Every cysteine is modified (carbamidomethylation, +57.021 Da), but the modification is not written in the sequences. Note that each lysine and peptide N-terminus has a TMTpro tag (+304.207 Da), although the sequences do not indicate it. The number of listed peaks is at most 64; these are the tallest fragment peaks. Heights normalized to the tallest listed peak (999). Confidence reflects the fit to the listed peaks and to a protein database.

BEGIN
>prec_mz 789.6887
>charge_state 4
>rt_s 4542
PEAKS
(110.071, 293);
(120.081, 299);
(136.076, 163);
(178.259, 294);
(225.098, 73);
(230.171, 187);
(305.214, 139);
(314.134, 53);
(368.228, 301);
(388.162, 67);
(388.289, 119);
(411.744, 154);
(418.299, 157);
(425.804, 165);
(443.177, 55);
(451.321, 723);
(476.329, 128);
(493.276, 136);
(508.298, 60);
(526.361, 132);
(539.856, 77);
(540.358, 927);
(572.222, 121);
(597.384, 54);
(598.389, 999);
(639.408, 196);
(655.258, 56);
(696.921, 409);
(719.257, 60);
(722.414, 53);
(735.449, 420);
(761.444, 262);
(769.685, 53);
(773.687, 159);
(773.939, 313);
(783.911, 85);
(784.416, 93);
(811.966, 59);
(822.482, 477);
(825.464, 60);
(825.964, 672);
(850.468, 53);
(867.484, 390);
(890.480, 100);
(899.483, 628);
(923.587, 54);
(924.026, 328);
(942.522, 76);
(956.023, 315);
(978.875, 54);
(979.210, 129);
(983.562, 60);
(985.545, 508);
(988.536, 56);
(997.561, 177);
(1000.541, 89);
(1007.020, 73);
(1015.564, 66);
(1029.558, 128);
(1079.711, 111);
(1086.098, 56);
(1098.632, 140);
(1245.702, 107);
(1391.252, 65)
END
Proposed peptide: LKTQPTDEEM(+15.99)LFIYSHFK
Confidence: 99%
Runners-up: none
Calculated mass: 3154.7194 Da
Mass error: +2.0 ppm
Matched intensity: 77%
Bond coverage: 16 of 17
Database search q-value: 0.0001
Protein's organism: Mus musculus
Measured neutral mass: 3154.726 Da
Order not shown by the fragments: P5-T6
Identified fragments:
- 110.071: Imm-H
- 120.081: Imm-F
- 136.076: Imm-Y
- 225.098: internal SH
- 305.214: intact tag
- 314.134: internal PTD
- 368.228: y3++
- 388.162: internal YSH
- 411.744: y4++
- 418.299: b1
- 425.804: b2++
- 443.177: internal PTDE
- 451.321: y1
- 476.329: b3++
- 493.276: y5++
- 540.358: b4++
- 572.222: internal PTDEE
- 598.389: y2
- 639.408: b6++
- 696.921: b7++
- 719.257: internal PTDEEM(+15.99)
- 735.449: y3
- 761.444: b8++
- 773.687: precursor-CH4SO++++
- 773.939: precursor-CH4SO++++ iso1
- 822.482: y4
- 825.964: b9++
- 890.480: b10-H2O++
- 899.483: b10++
- 956.023: b11++
- 985.545: y5
- 1029.558: b12++
- 1079.711: b4
- 1086.098: b13++
- 1098.632: y6
- 1245.702: y7

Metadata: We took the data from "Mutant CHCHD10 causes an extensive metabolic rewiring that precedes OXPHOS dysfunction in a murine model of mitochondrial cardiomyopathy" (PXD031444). The sample material stems from Mus musculus. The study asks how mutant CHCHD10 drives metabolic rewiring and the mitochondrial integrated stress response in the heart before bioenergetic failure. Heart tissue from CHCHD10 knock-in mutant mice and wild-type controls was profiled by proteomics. Recorded for this sample: material: heart. Enzyme: trypsin. MS instrument: Orbitrap Fusion Lumos | fragmentation: HCD.